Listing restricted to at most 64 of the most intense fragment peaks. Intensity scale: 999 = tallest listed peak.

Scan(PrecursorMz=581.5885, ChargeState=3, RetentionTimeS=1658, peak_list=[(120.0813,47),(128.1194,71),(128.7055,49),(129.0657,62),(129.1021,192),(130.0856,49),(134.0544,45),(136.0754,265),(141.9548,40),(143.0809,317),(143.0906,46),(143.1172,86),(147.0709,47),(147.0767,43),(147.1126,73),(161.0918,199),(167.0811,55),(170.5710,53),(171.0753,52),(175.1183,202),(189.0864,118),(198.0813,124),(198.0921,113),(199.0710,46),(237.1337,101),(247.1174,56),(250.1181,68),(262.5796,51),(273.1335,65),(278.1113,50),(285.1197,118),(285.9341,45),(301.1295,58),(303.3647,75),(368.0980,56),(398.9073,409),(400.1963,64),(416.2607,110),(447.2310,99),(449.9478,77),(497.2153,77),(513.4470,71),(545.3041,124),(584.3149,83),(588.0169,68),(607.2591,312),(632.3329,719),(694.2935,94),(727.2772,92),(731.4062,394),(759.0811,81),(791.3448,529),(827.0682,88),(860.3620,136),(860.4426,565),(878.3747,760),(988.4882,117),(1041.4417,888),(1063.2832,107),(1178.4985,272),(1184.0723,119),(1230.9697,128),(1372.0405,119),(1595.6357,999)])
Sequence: STNYVHYSPSC(cam)GSQR [almost certain, 99%]
Formula: C72H107N23O26S
Calculated monoisotopic mass: 1741.7478 Da
Precursor error: -2.4 ppm
Intensity explained: 38%
Backbone bonds with an ion: 9 of 14
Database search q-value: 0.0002
Protein match: SBF2 domain-containing protein (A0A3Q0KMZ7)
Residues: 144-158
Taxon: Schistosoma mansoni
Annotation: 175.1183 is y1, 447.2310 is y4, 607.2591 is y5, 694.2935 is y6, 791.3448 is y7, 878.3747 is y8, 1041.4417 is y9, 1178.4985 is y10, 189.0864 is b2, 860.3620 is y8-H2O, 171.0753 is b2-H2O, 285.1197 is b3-H2O, 161.0918 is a2, 400.1963 is YVH internal, 136.0754 is immonium Y

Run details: The sample is from Schistosoma mansoni. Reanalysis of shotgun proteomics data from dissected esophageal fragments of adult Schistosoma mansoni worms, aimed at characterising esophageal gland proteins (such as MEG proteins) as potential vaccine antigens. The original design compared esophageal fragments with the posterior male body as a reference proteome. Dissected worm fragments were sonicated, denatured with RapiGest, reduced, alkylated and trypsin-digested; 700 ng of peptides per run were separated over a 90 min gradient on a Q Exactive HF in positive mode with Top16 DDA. Experimental condition: material: esophageal fragment of adult worm; time: adult, 45 days after mouse infection. enzyme=trypsin. Spectrometer: Q Exactive HF.